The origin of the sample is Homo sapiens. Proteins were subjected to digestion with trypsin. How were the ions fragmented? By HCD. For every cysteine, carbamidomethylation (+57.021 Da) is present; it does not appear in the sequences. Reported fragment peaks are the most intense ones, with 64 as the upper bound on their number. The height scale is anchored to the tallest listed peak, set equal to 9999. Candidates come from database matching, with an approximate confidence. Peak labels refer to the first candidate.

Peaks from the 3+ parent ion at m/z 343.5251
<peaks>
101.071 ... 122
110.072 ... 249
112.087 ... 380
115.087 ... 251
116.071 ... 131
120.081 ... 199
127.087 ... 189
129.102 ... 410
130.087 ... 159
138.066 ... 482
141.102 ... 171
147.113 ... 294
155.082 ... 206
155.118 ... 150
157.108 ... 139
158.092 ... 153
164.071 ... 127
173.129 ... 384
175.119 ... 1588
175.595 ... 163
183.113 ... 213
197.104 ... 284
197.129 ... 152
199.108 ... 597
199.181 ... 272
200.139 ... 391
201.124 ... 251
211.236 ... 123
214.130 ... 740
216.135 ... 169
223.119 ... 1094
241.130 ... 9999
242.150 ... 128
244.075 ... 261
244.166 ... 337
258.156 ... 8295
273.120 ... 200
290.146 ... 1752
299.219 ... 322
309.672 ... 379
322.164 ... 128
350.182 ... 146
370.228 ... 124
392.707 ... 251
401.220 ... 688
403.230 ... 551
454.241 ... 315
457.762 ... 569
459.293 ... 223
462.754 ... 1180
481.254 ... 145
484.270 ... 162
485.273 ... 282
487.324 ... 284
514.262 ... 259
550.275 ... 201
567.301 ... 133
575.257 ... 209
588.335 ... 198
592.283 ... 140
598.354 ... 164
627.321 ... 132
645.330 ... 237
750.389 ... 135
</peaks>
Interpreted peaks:
- 175.119: y1
- 290.146: y2
- 403.230: y3
- 645.330: y5
- 401.220: y6++
- 457.762: y7++
- 157.108: y1-H2O
- 158.092: y1-NH3
- 273.120: y2-NH3
- 514.262: y4-NH3
- 627.321: y5-H2O
- 392.707: y6-NH3++
- 481.254: b4-NH3
- 241.130: b4-NH3++
- 200.139: a2
- 242.150: int(QL)
- 101.071: immonium Q
- 112.087: immonium R-NH3
Top candidate: NLRNQLDR (0.99)
Modifications: none
Molecular formula: C41H73N17O14
Error: +1.1 ppm
From protein: Desmoplakin (DSP, P15924)
Position in protein: 1234-1241
Precursor neutral mass: 1027.553 Da